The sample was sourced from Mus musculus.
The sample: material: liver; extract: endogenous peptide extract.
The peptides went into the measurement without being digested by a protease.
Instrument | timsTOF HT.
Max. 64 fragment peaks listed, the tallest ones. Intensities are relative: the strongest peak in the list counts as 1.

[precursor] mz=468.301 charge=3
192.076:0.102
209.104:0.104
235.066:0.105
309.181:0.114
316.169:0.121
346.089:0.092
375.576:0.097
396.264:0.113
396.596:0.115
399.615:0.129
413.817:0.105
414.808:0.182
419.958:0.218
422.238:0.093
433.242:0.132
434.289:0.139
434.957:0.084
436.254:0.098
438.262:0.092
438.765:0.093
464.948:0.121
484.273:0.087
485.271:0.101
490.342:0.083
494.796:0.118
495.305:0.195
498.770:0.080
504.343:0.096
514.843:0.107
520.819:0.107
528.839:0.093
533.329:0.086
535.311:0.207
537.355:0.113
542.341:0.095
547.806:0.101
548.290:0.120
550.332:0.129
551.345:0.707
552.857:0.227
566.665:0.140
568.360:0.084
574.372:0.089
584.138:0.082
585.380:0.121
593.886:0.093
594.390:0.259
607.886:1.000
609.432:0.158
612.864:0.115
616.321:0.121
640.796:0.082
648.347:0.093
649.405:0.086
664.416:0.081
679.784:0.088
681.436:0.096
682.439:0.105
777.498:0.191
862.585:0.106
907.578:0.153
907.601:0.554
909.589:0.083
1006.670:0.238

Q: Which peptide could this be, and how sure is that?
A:
  AHVPKDVKLILIG (confidence 0.99)

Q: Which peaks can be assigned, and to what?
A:
209.104 b2
533.329 b5
648.347 b6
438.262 b8++
494.796 b9++
551.345 b10++
607.886 b11++
664.416 b12++
316.169 b6-NH3++
542.341 b10-H2O++
438.765 b8++ isotope

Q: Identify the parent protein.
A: Lipid droplet-associated hydrolase (Ldah, Q8BVA5), residues 126 to 138.